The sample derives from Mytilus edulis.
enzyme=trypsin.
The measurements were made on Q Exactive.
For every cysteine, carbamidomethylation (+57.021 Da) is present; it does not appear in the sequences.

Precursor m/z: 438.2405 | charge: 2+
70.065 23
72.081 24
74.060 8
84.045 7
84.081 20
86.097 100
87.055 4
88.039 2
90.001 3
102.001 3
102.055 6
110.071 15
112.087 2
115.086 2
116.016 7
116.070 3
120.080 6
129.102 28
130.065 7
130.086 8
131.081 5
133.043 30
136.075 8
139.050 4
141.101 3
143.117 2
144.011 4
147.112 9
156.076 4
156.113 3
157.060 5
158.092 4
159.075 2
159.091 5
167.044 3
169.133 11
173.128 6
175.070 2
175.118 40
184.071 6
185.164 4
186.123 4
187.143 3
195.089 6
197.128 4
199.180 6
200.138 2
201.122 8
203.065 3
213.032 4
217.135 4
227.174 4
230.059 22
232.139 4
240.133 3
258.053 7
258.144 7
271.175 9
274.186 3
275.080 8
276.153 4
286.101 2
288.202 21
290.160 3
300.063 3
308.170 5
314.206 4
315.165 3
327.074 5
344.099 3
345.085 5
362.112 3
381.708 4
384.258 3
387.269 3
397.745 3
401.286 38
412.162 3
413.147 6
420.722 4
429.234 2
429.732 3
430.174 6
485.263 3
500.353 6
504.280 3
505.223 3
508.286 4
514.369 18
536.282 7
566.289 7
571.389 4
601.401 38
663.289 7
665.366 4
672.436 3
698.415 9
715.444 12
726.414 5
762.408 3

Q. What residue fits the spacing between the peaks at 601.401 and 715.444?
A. The step is 114.043; asparagine (N) has residue mass 114.043 and matches it.

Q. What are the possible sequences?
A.
* CNSLLLR (prob. 99%)

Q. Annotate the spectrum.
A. 86.097 is imm L/I | 87.055 is imm N | 112.087 is imm R-NH3 | 133.043 is a1 | 158.092 is y1-NH3 | 173.128 is SL-CO internal | 175.118 is y1 | 199.180 is LL-CO internal | 201.122 is SL internal | 227.174 is LL internal | 258.053 is b2-NH3 | 271.175 is y2-NH3 | 275.080 is b2 | 288.202 is y2 | 314.206 is SLL internal | 315.165 is NSL internal | 344.099 is b3-H2O | 345.085 is b3-NH3 | 362.112 is b3 | 384.258 is y3-NH3 | 401.286 is y3 | 429.234 is p-H2O++ | 514.369 is y4 | 601.401 is y5 | 698.415 is y6-NH3 | 715.444 is y6

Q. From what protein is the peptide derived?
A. PLXNA (MEDL_5048, A0A8S3PZK8), residues 1735 to 1741 (not unique: other genes encoding it, 3).

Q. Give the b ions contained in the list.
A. b2 and b3.